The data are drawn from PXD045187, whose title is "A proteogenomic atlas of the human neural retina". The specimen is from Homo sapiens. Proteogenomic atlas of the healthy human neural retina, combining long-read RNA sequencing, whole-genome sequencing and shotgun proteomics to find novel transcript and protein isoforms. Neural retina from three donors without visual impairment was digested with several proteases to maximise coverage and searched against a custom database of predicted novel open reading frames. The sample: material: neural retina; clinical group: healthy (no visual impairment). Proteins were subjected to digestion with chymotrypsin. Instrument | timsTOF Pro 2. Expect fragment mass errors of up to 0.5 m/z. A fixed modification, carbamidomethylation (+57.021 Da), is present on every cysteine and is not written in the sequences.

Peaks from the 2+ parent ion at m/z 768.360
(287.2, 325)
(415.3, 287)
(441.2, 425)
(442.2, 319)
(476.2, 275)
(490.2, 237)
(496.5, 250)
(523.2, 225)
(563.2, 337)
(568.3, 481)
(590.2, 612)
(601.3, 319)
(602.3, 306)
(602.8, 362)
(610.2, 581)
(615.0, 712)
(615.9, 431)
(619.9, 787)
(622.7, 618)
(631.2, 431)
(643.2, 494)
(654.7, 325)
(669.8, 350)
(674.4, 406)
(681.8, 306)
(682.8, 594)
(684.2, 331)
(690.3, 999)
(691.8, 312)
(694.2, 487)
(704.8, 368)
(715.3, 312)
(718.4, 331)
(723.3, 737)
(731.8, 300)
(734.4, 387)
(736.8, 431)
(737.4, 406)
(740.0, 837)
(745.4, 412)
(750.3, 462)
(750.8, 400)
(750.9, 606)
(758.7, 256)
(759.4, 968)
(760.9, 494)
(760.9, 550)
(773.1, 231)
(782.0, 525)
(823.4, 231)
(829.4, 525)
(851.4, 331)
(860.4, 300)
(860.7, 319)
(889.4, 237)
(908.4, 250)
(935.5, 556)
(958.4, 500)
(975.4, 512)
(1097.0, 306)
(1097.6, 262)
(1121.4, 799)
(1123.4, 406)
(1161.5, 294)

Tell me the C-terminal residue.
H, that is, histidine.

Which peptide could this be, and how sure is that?
TGKKYEDICPSTH
Certainty: 99%

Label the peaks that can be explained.
y4 at 441.2, y5 at 601.3, y7 at 829.4, y8 at 958.4, y9 at 1121.4, b3 at 287.2, b4 at 415.3, b8 at 935.5, parent-H2O++ at 759.4

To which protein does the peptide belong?
Eukaryotic translation initiation factor 5A-1 (EIF5A, P63241), residues 65 to 77; it is shared, with other genes numbering 2.

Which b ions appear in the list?
b3, b4 and b8.

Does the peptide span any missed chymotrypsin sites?
1 altogether: after Y5.